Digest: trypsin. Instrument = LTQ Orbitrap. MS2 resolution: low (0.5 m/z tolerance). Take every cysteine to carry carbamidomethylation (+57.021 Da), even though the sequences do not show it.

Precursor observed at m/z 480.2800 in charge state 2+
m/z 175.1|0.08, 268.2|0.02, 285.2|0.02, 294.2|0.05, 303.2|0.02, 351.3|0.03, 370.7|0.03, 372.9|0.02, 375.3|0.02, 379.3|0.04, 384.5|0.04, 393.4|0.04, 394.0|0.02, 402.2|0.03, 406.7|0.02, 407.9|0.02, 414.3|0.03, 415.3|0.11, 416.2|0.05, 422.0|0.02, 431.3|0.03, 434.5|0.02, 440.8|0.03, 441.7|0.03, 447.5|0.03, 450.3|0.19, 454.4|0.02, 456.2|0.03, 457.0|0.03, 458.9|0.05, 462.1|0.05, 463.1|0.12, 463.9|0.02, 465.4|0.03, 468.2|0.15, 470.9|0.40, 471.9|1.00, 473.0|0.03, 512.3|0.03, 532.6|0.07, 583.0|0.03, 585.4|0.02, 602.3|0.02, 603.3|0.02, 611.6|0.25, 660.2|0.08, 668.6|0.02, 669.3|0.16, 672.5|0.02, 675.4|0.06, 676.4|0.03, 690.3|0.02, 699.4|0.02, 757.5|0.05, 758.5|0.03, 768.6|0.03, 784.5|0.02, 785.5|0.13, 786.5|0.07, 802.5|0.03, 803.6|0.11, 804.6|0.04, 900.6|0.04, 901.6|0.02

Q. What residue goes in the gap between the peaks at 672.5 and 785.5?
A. The observed gap, 113.0, agrees with the residue mass of leucine or isoleucine (L/I), 113.1.

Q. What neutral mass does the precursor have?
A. M = (m/z − 1.00728) × 2 = 958.545 Da.

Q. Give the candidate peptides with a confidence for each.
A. RKYHSIR (0.95)

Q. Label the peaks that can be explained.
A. 175.1 [y1] | 375.3 [y3] | 431.3 [b3-NH3] | 470.9 [precursor-H2O 2+] | 512.3 [y4] | 585.4 [b4] | 672.5 [b5] | 675.4 [y5] | 676.4 [y5 isotope] | 757.5 [a6] | 768.6 [b6-NH3] | 785.5 [b6] | 803.6 [y6] | 804.6 [y6 isotope]